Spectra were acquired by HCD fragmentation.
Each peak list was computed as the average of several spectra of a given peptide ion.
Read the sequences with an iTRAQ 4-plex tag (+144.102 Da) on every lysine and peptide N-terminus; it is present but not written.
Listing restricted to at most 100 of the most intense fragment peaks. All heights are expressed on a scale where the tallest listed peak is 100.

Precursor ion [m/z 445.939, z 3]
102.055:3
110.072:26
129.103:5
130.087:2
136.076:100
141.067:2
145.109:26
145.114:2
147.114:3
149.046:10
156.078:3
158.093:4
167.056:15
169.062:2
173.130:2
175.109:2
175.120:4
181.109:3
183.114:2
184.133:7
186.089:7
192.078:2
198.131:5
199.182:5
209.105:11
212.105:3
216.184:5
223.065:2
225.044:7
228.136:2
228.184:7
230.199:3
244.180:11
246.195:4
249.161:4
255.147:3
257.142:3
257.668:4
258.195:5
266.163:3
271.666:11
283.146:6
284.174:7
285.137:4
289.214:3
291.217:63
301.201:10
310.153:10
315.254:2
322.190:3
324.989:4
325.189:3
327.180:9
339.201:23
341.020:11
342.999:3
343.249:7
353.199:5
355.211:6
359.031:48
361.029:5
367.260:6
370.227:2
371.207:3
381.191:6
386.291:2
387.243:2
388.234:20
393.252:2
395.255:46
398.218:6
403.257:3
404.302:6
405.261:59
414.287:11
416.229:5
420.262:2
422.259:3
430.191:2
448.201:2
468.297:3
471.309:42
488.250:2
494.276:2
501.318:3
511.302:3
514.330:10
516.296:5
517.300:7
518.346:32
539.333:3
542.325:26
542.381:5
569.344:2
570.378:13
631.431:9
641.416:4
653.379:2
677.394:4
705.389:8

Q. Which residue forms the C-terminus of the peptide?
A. Lysine, symbol K.

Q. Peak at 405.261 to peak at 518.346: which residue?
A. A gap of 113.085 fits leucine or isoleucine (L/I), residue mass 113.084.

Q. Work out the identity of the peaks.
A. 291.217 is y1 +K | 405.261 is y2 +N | 518.346 is y3 +L | 631.431 is y4 +L | 258.195 is b1 +L | 395.255 is b2 +H | 198.131 is b2^2 | 542.325 is b3 +F | 271.666 is b3^2 | 705.389 is b4 +Y | 353.199 is b4^2 | 388.234 is y2-17 | 501.318 is y3-17 | 230.199 is a1 | 367.260 is a2 | 514.330 is a3 | 677.394 is a4 | 228.136 is int LN | 257.142 is int HF-28 | 285.137 is int HF | 448.201 is int HFY | 110.072 is imm. H | 136.076 is imm. Y | 145.109 is cleaved tag

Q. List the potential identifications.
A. LHFYLLNK, 99%

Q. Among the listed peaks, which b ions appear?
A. b1, b2, b3 and b4.

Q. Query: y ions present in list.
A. y1, y2, y3 and y4.

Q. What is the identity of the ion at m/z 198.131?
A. The peak at m/z 198.131 comes from b2^2, that is, the first 2 residues (LH), charge 2+.